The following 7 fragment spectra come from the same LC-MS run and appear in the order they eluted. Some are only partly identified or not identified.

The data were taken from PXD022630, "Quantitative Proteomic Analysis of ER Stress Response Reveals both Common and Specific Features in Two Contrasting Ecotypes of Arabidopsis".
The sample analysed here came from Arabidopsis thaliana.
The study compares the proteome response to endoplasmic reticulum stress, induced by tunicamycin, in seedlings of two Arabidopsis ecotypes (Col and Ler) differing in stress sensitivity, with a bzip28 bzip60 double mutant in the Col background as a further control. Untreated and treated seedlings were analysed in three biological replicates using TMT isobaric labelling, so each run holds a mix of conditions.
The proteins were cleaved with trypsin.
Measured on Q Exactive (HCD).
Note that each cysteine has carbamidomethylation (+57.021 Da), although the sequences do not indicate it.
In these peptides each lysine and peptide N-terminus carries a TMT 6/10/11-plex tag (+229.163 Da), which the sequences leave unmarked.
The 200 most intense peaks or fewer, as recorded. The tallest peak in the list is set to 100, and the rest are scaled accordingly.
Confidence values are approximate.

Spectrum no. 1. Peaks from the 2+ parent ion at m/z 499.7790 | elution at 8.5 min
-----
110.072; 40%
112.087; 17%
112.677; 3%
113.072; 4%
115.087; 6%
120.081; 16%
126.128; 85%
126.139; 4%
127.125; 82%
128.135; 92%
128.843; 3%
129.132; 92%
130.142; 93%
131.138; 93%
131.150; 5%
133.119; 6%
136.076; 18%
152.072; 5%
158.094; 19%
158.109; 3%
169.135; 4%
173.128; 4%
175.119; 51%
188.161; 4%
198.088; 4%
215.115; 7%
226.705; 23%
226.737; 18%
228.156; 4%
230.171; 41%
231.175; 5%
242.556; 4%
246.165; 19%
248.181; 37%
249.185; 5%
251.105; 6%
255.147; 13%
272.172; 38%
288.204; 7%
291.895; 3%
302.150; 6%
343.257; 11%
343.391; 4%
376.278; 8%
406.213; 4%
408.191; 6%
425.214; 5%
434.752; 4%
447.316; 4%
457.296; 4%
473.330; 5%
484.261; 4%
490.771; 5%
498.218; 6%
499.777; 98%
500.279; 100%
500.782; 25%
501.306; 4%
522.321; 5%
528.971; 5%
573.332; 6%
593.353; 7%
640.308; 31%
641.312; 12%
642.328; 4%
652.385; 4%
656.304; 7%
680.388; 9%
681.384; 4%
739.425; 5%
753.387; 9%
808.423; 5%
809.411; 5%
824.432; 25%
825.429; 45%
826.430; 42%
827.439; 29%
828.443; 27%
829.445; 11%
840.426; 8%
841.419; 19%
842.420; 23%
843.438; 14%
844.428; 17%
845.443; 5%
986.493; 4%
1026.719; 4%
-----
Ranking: no confident match

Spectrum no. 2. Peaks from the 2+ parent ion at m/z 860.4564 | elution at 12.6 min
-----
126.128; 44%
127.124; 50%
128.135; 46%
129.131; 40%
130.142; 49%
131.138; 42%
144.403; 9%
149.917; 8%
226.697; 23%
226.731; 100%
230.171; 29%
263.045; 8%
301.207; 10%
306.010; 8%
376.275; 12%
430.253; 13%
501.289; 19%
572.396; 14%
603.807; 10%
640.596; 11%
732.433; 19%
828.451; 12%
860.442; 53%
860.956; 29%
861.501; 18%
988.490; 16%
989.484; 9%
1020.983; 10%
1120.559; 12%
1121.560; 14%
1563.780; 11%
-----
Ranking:
1) AEAVGTDDCPVK, probability 0.90
Fragment assignments:
127.124,reporter
130.142,reporter
128.135,reporter
126.128,reporter
131.138,reporter
129.131,reporter
230.171,intact tag
732.433,y4+
501.289,b3+
988.490,b8+
1121.560,y8+ isotope
572.396,y3+
430.253,b2+
376.275,y1+
1120.559,y8+
301.207,b1+
989.484,b8+ isotope

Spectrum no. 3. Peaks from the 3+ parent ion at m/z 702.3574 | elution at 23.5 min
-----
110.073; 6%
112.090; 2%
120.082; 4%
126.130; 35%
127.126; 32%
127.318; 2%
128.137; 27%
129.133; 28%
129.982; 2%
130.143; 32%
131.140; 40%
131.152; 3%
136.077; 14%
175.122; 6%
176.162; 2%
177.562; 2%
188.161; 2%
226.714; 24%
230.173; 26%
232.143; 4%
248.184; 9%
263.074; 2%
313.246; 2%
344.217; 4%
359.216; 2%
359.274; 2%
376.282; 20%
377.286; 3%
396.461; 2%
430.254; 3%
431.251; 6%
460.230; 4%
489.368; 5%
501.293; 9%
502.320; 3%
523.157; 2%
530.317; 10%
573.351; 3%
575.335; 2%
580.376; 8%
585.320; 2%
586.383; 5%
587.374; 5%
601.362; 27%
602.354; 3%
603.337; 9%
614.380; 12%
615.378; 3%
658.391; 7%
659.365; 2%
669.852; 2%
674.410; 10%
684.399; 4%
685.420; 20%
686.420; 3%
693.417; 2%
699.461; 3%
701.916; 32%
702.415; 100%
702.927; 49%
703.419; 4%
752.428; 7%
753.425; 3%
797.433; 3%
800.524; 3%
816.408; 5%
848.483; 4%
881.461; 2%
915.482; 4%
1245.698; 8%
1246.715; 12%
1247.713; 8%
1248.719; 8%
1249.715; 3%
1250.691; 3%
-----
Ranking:
1) EAALAYNM[Oxidation]DEGDGFK, probability 0.98
Fragment assignments:
131.140,reporter
126.130,reporter
127.126,reporter
130.143,reporter
129.133,reporter
128.137,reporter
230.173,intact tag
685.420,b5+
376.282,y1+
136.077,imm Y
614.380,b4+
501.293,b3+
580.376,y3+
752.428,y5+
586.383,a4+
120.082,imm F
848.483,b6+
686.420,b5+ isotope
615.378,b4+ isotope
753.425,y5+ isotope
430.254,b2+
131.152,reporter
377.286,y1+ isotope
881.461,y6+
359.216,b1+

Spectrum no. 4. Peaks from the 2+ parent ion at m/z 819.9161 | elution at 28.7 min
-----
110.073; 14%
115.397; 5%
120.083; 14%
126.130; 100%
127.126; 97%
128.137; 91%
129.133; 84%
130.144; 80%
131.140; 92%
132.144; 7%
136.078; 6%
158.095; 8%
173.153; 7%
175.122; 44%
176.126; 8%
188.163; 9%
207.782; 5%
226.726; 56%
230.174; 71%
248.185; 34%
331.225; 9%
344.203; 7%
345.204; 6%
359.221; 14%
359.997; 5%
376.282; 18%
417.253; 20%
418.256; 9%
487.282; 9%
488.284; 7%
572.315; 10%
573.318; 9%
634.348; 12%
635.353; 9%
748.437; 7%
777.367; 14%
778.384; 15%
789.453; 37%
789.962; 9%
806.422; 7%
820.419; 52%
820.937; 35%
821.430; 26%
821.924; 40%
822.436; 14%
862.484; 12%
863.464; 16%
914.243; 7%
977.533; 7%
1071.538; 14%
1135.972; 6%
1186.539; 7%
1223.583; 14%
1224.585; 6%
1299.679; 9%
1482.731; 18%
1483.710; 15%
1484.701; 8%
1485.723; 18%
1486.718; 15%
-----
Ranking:
1) EQFLDNMDLER, probability 0.95
Fragment assignments:
126.130,reporter
127.126,reporter
131.140,reporter
128.137,reporter
129.133,reporter
130.144,reporter
230.174,intact tag
175.122,y1+
417.253,y3+
120.083,imm F
777.367,y6+
359.221,b1+
634.348,b3+
862.484,b5+
635.353,b3+ isotope
331.225,a1+
418.256,y3+ isotope
487.282,b2+
176.126,y1+ isotope
158.095,y1-NH3+
132.144,reporter isotope

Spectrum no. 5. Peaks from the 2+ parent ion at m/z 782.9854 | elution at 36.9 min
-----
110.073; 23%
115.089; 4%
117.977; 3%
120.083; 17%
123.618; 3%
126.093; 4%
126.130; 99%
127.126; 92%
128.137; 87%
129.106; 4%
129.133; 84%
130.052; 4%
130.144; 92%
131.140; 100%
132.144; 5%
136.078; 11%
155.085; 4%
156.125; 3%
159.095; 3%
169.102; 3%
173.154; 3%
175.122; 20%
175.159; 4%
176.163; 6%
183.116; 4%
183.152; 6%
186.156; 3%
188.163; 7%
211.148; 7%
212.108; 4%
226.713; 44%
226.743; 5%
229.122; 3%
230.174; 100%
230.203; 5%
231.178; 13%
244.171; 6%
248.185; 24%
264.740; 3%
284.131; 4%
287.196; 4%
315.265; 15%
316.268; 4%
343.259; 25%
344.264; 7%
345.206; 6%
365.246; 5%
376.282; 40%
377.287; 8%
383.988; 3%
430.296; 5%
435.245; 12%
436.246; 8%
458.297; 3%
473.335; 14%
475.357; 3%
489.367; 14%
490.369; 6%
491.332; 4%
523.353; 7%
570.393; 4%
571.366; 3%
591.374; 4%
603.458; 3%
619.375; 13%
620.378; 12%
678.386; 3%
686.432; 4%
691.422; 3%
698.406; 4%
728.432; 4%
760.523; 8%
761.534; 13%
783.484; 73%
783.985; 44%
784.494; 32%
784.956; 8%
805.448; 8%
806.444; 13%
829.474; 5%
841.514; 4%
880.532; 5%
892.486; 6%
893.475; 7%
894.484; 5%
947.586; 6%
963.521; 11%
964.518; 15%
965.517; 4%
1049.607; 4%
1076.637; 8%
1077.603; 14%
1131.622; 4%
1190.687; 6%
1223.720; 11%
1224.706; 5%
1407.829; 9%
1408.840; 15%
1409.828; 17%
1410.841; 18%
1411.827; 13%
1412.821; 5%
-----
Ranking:
1) LFEADSAILK, probability 0.95
Fragment assignments:
230.174,intact tag
131.140,reporter
126.130,reporter
127.126,reporter
130.144,reporter
128.137,reporter
129.133,reporter
376.282,y1+
343.259,b1+
120.083,imm F
315.265,a1+
489.367,y2+
619.375,b3+
231.178,intact tag isotope
963.521,b7+
760.523,y5+
805.448,b5+
377.287,y1+ isotope
344.264,b1+ isotope
893.475,b6+ isotope
892.486,b6+
490.369,y2+ isotope
894.484,b6+ 2nd isotope
132.144,reporter isotope
591.374,a3+
316.268,a1+ isotope

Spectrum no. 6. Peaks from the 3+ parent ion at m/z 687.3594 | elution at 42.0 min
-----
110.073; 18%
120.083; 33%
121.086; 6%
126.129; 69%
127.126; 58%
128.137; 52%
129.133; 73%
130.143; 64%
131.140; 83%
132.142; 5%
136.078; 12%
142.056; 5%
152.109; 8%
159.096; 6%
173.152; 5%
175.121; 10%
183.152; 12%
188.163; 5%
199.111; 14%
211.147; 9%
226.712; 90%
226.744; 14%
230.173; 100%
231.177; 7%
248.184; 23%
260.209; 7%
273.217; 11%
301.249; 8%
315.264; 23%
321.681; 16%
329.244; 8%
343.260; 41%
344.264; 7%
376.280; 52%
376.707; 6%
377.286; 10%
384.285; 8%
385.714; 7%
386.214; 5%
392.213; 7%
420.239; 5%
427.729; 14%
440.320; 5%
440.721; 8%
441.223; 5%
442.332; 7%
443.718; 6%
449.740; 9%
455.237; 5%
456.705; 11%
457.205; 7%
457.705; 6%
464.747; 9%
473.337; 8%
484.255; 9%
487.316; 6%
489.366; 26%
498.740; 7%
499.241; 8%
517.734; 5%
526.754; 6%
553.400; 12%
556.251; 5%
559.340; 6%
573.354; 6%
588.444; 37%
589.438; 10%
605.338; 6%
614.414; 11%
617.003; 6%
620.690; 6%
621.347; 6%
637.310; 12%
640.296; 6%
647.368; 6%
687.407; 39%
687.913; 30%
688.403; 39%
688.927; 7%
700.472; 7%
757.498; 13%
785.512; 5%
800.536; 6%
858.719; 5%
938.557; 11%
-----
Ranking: not identified

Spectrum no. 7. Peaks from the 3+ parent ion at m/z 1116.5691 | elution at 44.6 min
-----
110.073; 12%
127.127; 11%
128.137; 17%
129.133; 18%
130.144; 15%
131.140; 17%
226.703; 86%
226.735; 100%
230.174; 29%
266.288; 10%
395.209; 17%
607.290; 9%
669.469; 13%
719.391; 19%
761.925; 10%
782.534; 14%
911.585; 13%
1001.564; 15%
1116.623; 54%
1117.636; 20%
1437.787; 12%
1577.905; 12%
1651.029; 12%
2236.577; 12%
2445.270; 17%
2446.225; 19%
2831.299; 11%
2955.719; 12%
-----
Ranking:
1) ALIAALEHNCDLVNM[Oxidation]SYGEPALLPDYGR, probability 0.90
Fragment assignments:
230.174,intact tag
719.391,b11++
129.133,reporter
128.137,reporter
131.140,reporter
395.209,y3+
1001.564,y9+
130.144,reporter
782.534,b6+
669.469,b5+
911.585,b7+
110.073,imm H
1437.787,b11+
127.127,reporter
607.290,y5+